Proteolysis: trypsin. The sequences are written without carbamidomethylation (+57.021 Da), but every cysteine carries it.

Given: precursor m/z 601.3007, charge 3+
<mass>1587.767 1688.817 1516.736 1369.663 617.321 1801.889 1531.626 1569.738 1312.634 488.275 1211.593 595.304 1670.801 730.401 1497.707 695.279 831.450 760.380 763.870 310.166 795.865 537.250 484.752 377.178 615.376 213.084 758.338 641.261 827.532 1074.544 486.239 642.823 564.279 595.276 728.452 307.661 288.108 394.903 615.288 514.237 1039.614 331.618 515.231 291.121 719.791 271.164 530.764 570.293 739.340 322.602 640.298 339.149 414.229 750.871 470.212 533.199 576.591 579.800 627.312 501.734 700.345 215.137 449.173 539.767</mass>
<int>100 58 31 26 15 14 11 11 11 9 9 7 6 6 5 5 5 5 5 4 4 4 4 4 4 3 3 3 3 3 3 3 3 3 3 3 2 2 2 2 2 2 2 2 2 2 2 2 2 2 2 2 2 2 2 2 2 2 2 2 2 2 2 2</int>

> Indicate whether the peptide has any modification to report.
The answer is no.

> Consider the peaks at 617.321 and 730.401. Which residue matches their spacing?
Gap 113.080: leucine or isoleucine (L/I), residue mass 113.084.

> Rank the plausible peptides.
LTAFGTHENTLEAIER (prob. 0.99)

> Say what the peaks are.
y14: 1587.767
y15: 1688.817
y13: 1516.736
y12: 1369.663
y5: 617.321
precursor: 1801.889
y14-H2O: 1569.738
y11: 1312.634
y4: 488.275
y10: 1211.593
precursor-H2O³⁺: 595.304
y15-H2O: 1670.801
y6: 730.401
y7: 831.450
internal TAFG: 377.178
y9: 1074.544
b9²⁺: 486.239
b2: 215.137

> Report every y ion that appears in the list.
y4, y5, y6, y7, y9, y10, y11, y12, y13, y14 and y15.

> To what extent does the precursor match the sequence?
The error is -11.3 ppm, given a calculated m/z of 601.3075.

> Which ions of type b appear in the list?
b2 and b9.

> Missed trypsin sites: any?
It has none.